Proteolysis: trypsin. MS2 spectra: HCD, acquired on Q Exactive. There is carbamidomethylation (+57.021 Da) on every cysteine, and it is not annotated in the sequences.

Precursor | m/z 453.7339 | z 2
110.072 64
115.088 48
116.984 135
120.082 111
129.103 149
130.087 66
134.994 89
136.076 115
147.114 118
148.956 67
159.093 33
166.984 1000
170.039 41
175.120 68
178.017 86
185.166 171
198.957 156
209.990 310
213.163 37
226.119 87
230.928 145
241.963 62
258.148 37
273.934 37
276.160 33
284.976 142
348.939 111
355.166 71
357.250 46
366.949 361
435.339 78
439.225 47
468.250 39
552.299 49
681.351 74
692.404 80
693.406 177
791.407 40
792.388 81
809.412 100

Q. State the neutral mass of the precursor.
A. A neutral mass of 905.453 Da follows from (m/z − 1.00728) × 2.

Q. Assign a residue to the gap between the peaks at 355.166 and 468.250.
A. Observed difference: 113.084. Matching residue: leucine or isoleucine (L/I). Residue mass: 113.084.

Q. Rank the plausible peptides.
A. PQELYEK
Match probability: 99%
Lower-ranked matches: none close

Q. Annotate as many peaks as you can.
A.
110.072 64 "?"
115.088 48 "?"
116.984 135 "?"
120.082 111 "?"
129.103 149 "y1-H2O"
130.087 66 "y1-NH3"
134.994 89 "?"
136.076 115 "imm(Y)"
147.114 118 "y1"
148.956 67 "?"
159.093 33 "?"
166.984 1000 "?"
170.039 41 "?"
175.120 68 "?"
178.017 86 "?"
185.166 171 "?"
198.957 156 "?"
209.990 310 "?"
213.163 37 "?"
226.119 87 "b2"
230.928 145 "?"
241.963 62 "?"
258.148 37 "y2-H2O"
273.934 37 "?"
276.160 33 "y2"
284.976 142 "?"
348.939 111 "?"
355.166 71 "b3"
357.250 46 "?"
366.949 361 "?"
435.339 78 "?"
439.225 47 "y3"
468.250 39 "b4"
552.299 49 "y4"
681.351 74 "y5"
692.404 80 "?"
693.406 177 "?"
791.407 40 "y6-H2O"
792.388 81 "y6-NH3"
809.412 100 "y6"

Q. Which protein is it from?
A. Acetyl-CoA carboxylase 1 (ACACA, Q13085), residues 282 to 288.

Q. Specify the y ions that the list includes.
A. y1, y2, y3, y4, y5 and y6.

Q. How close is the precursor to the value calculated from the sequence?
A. The error is +4.2 ppm, given a calculated m/z of 453.7320.